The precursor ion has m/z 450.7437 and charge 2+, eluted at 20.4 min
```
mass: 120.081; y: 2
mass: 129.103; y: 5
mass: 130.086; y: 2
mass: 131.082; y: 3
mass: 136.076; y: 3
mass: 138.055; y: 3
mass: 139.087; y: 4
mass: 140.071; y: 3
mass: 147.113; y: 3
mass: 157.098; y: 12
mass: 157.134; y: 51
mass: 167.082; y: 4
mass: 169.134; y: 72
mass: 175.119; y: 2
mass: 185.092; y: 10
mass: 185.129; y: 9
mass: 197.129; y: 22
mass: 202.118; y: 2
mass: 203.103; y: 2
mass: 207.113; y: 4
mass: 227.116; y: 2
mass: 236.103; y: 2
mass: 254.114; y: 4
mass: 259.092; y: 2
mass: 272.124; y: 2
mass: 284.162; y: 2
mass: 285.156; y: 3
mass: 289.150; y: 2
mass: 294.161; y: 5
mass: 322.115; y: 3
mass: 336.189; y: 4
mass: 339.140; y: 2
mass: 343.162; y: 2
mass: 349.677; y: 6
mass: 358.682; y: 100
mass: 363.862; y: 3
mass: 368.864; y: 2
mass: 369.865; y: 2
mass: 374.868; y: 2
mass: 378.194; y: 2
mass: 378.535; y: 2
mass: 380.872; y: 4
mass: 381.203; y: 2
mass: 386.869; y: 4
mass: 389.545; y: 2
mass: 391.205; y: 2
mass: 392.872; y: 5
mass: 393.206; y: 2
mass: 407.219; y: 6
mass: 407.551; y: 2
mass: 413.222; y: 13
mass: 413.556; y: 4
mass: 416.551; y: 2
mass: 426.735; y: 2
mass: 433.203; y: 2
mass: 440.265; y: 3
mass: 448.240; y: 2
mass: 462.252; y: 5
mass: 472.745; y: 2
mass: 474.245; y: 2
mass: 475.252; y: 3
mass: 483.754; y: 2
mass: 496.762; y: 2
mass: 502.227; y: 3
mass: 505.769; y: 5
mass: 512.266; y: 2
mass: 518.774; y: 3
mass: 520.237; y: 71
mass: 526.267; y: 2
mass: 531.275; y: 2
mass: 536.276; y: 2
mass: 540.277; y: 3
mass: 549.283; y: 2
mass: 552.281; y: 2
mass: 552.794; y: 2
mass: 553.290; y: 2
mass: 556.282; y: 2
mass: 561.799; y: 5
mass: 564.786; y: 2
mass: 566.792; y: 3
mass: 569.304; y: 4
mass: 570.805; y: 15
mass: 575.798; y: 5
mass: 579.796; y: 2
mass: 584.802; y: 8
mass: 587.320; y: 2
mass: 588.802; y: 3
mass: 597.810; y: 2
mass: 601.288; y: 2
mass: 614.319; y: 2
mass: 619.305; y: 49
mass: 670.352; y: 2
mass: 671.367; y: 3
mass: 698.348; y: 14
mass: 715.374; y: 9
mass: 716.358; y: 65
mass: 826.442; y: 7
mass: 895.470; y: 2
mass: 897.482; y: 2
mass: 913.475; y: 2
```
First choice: AIPVSREE 0.95
Modified residues: none | Formula: C38H65N11O14 | Calculated monoisotopic mass: 899.4712 Da | Error: +1.8 ppm | Intensity explained: 63% | Backbone bonds with an ion: 4 of 7 | Protein's organism: Bos taurus
Fragment matches:
- 157.13: a2
- 169.13: int(PV-CO)
- 185.13: b2
- 197.13: int(PV)
- 259.09: y2-H2O
- 284.16: int(PVS)
- 349.68: y6-H2O^2
- 358.68: y6^2
- 433.20: y3
- 440.27: int(PVSR)
- 502.23: y4-H2O
- 520.24: y4
- 569.30: int(PVSRE)
- 619.31: y5
- 698.35: y6-H2O
- 716.36: y6

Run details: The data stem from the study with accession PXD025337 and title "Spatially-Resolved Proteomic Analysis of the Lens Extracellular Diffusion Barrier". Organism: Bos taurus. Sample conditions: material: lens cortex (laser capture microdissected). Protease: trypsin. MS2 spectra: HCD, acquired on Q Exactive Plus.